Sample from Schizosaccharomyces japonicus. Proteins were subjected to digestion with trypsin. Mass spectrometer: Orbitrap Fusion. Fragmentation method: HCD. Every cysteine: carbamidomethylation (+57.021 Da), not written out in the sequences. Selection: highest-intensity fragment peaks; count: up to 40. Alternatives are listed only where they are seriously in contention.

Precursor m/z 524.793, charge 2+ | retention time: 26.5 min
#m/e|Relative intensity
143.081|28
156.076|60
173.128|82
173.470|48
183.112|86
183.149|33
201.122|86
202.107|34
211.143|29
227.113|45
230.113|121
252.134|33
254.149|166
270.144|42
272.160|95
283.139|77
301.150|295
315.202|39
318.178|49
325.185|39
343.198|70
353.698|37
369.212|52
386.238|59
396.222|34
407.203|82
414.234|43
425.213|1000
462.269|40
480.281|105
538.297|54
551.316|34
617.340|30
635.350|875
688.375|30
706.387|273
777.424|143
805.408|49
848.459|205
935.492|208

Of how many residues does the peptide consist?
Number of residues: 11.

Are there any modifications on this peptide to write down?
No, nothing to report.

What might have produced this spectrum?
ISAAAPIPTAH
Reliability: firm, 99%
Lower-ranked matches: n/a

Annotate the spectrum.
[(143.08, "internal AA"), (156.08, "y(1)"), (173.13, "a(2)"), (183.11, "b(2)-H2O"), (183.15, "internal PI-CO"), (201.12, "b(2)"), (211.14, "internal PI"), (227.11, "y(2)"), (230.11, "internal SAA"), (252.13, "internal PTA-H2O"), (254.15, "b(3)-H2O"), (270.14, "internal PTA"), (272.16, "b(3)"), (301.15, "internal SAAA"), (315.20, "a(4)"), (318.18, "y(6)²⁺"), (325.19, "b(4)-H2O"), (343.20, "b(4)"), (353.70, "y(7)²⁺"), (386.24, "a(5)"), (396.22, "b(5)-H2O"), (407.20, "y(4)-H2O"), (414.23, "b(5)"), (425.21, "y(4)"), (480.28, "internal PIPTA"), (538.30, "y(5)"), (617.34, "y(6)-H2O"), (635.35, "y(6)"), (688.38, "y(7)-H2O"), (706.39, "y(7)"), (777.42, "y(8)"), (848.46, "y(9)"), (935.49, "y(10)")]

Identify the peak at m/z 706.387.
m/z 706.387 represents y(7), namely the last 7 residues (APIPTAH), charge 1+.

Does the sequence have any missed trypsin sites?
There are none.

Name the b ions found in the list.
b2, b3, b4 and b5.

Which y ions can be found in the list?
y1, y2, y4, y5, y6, y7, y8, y9 and y10.